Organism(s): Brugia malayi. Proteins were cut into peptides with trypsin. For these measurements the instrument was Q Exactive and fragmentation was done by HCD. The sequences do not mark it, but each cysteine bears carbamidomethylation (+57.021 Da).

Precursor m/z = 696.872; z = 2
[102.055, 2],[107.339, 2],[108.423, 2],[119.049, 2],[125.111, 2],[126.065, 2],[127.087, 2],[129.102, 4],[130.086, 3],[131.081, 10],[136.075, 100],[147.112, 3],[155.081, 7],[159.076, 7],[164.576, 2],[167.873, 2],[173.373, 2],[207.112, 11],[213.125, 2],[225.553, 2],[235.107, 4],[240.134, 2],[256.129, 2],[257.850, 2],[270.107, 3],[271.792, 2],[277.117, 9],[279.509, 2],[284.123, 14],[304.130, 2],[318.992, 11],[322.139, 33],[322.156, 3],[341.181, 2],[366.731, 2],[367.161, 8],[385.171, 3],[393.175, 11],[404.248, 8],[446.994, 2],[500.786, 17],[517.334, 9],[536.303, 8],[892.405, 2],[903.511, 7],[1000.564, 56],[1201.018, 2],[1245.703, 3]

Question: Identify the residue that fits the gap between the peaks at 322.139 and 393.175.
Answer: The spacing of 71.036 matches alanine (A), whose residue mass is 71.037.

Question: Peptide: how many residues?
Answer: Peptide length = 14 residues.

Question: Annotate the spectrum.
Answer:
147.11  y(1) +K
404.25  y(4) +GSI
517.33  y(5) +I
903.51  y(9)
1000.56  y(10) +P
500.79  y(10)++
536.30  y(11)++ +A
159.08  b(2) +SA
322.14  b(3) +Y
393.18  b(4) +A
129.10  y(1)-H2O
130.09  y(1)-NH3
304.13  b(3)-H2O
131.08  a(2)
127.09  int(PG-CO)
155.08  int(PG)
207.11  int(AY-CO)
235.11  int(AY)
284.12  int(PGE)
385.17  int(PGET)
102.06  E immonium
136.08  Y immonium

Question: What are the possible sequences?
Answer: SAYAPGETVIGSIK, probability 0.99

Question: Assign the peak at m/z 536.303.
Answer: Identity of m/z 536.303: y(11)++ - the last 11 residues (APGETVIGSIK), charge 2+.

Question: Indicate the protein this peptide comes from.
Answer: Arrestin domain containing protein (bma-arrd-25, A0A0J9XZ19), residues 190 to 203.